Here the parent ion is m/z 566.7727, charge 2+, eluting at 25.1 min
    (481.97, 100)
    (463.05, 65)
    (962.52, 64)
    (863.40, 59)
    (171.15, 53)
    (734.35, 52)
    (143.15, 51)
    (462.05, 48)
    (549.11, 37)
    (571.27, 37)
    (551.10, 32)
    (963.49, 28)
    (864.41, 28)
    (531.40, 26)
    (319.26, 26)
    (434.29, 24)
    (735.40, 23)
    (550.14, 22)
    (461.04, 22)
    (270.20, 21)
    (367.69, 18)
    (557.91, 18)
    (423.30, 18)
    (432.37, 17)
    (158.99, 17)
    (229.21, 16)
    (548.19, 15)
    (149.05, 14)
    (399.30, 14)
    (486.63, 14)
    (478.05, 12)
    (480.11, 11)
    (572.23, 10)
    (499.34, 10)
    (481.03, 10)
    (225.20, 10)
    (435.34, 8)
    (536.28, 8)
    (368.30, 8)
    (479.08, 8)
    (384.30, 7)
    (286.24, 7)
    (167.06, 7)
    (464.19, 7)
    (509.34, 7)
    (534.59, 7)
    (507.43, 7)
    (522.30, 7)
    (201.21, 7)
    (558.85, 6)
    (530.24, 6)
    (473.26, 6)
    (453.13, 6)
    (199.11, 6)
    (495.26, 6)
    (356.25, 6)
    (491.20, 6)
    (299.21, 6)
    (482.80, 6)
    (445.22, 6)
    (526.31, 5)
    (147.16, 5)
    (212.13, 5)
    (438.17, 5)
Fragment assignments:
319.26 → y3 +GSR
434.29 → y4 +D
571.27 → y5 +H
286.24 → y5^2+
734.35 → y6 +Y
367.69 → y6^2+
863.40 → y7 +E
432.37 → y7^2+
962.52 → y8 +V
481.97 → y8^2+
531.40 → y9^2+ +V
171.15 → b2 +AV
270.20 → b3 +V
399.30 → b4 +E
522.30 → y9-H2O^2+
143.15 → a2
557.91 → prec-H2O^2+
435.34 → y4 iso1
572.23 → y5 iso1
735.40 → y6 iso1
864.41 → y7 iso1
963.49 → y8 iso1
Best candidate: AVVEYHDGSR, probability 0.99
Elemental formula: C48H73N15O17
Theoretical neutral mass: 1131.5309 Da
Error: -0.0 ppm
Share of listed intensity explained: 57%
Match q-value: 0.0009
Observed mass: 1131.531 Da
Cleavage: one end was not made by the enzyme
Residues the ladder does not order: G8-R10

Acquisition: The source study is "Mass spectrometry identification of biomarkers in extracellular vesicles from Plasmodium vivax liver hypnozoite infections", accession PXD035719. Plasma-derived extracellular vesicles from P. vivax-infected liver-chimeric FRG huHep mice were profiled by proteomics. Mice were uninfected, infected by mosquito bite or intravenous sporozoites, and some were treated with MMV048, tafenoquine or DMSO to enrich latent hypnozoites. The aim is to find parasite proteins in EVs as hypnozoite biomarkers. Conditions of this sample: material: plasma extracellular vesicles. Proteins were subjected to digestion with trypsin. MS2 spectra: HCD, acquired on Orbitrap Fusion Lumos. Fragments were measured at unit resolution, so match them within 0.5 m/z.